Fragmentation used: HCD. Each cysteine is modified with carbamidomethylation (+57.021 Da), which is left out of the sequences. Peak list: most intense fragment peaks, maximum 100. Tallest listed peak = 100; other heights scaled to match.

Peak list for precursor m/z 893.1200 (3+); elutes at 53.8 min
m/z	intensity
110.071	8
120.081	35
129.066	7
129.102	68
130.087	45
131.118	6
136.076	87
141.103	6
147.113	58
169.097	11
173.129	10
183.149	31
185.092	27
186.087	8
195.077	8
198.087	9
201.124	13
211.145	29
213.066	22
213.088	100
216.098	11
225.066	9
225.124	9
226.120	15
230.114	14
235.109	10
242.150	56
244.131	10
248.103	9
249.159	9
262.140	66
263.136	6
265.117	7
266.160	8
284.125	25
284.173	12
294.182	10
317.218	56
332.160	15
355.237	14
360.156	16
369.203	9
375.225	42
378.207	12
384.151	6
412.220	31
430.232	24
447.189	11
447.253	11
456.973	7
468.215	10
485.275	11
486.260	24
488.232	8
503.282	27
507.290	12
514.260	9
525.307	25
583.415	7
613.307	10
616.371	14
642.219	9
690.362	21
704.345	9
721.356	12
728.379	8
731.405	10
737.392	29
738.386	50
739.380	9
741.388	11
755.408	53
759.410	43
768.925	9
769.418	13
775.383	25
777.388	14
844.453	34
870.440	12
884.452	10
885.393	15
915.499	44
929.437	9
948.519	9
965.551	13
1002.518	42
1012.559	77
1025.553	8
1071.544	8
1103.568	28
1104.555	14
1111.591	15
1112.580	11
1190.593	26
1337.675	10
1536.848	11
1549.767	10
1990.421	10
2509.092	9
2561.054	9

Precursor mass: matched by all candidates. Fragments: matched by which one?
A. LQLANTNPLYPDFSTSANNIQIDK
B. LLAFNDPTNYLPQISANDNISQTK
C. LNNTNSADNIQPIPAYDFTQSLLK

A
Matching the b and y ions to the spectrum gives 17 for A, 3 for B and 1 for C.

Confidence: 99%
Identified fragments: imm(F) at 120.081; y1-H2O at 129.102; y1-NH3 at 130.087; imm(Y) at 136.076; y1 at 147.113; internal PL-CO at 183.149; internal PD-CO at 185.092; internal AN at 186.087; internal NT-H2O at 198.087; internal PL at 211.145; internal PD at 213.088; internal NT at 216.098; b2-NH3 at 225.124; internal FS at 235.109; b2 at 242.150; y2-H2O at 244.131; y2 at 262.140; b3 at 355.237; internal PDF at 360.156; y3 at 375.225; internal PDFS at 447.189; y4-H2O at 485.275; y4-NH3 at 486.260; y4 at 503.282; y5 at 616.371; b7-H2O at 737.392; b7-NH3 at 738.386; b7 at 755.408; y14++ at 775.383; y7 at 844.453; y8 at 915.499; b9-NH3 at 948.519; b9 at 965.551; y9 at 1002.518; y10 at 1103.568; b10-NH3 at 1111.591; y11 at 1190.593; y12 at 1337.675; y14 at 1549.767